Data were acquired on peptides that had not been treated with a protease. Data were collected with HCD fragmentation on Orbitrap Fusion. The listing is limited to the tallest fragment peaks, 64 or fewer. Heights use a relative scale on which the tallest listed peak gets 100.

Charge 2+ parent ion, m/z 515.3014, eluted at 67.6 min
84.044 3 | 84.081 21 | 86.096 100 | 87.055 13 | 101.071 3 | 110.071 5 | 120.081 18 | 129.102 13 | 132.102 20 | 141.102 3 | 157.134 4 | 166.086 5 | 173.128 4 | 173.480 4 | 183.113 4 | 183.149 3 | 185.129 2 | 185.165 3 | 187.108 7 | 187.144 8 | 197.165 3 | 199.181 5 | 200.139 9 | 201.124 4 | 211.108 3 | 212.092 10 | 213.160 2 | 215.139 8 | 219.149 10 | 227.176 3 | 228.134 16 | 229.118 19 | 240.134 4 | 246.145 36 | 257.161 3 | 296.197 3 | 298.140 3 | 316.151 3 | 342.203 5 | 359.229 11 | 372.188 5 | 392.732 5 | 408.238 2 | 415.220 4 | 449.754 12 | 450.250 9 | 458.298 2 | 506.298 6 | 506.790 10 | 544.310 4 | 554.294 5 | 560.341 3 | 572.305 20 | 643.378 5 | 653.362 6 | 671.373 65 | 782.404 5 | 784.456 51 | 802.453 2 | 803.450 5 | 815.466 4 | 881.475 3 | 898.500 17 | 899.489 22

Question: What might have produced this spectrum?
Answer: KQDSLVINL
Conf.: 0.99

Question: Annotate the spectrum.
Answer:
imm(Q-NH3) 84.044
imm(K-NH3) 84.081
imm(L/I) 86.096
imm(N) 87.055
imm(Q) 101.071
y1 132.102
int(SL-CO) 173.128
int(SL-H2O) 183.113
int(LV-CO) 185.165
int(SL) 201.124
int(LV) 213.160
y2-H2O 228.134
y2-NH3 229.118
b2-NH3 240.134
y2 246.145
b2 257.161
int(DSL-H2O) 298.140
int(DSL) 316.151
y3-NH3 342.203
y3 359.229
b3 372.188
b7++ 392.732
int(DSLV) 415.220
b8++ 449.754
y4 458.298
parent-H2O++ 506.298
parent-NH3++ 506.790
a5 544.310
b5-H2O 554.294
b5 572.305
a6 643.378
b6-H2O 653.362
b6 671.373
b7 784.456
b8-NH3 881.475
b8 898.500

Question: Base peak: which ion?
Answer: What appears at m/z 86.096 is imm(L/I), namely the immonium ion of leucine or isoleucine.

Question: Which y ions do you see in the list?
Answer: y1, y2, y3 and y4.

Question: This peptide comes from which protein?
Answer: FACT complex subunit SPT16 (SUPT16H, Q9Y5B9), residues 647 to 655.

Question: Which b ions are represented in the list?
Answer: b2, b3, b5, b6, b7 and b8.